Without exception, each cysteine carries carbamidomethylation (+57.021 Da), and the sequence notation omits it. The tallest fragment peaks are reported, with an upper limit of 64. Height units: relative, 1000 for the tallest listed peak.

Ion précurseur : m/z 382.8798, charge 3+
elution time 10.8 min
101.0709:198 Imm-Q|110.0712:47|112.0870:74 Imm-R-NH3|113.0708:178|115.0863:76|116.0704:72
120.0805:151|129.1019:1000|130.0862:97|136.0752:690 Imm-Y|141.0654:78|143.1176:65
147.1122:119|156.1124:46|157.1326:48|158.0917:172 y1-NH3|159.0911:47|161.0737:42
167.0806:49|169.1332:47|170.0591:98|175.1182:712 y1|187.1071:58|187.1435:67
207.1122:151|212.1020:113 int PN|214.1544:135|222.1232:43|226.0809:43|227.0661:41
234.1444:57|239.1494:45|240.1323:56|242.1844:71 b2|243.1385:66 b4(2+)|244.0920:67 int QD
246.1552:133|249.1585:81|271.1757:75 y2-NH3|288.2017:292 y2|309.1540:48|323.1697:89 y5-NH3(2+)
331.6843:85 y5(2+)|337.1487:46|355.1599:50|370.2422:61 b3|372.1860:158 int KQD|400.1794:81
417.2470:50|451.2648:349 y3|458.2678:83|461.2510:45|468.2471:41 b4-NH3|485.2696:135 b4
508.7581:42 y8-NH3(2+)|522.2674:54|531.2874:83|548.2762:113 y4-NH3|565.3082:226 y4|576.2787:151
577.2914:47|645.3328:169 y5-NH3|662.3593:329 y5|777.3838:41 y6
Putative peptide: IKQDPNYLR (0.95)
Chemical formula: C51H83N15O15
Calculated monoisotopic mass: 1145.6193 Da
Error: -1.5 ppm
Bond coverage: 7 of 8
Observed mass: 1145.618 Da
Residues whose order the peaks leave open: I1-K2

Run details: Proteolysis was carried out with trypsin. Fragmentation by HCD; spectra measured on Q Exactive HF.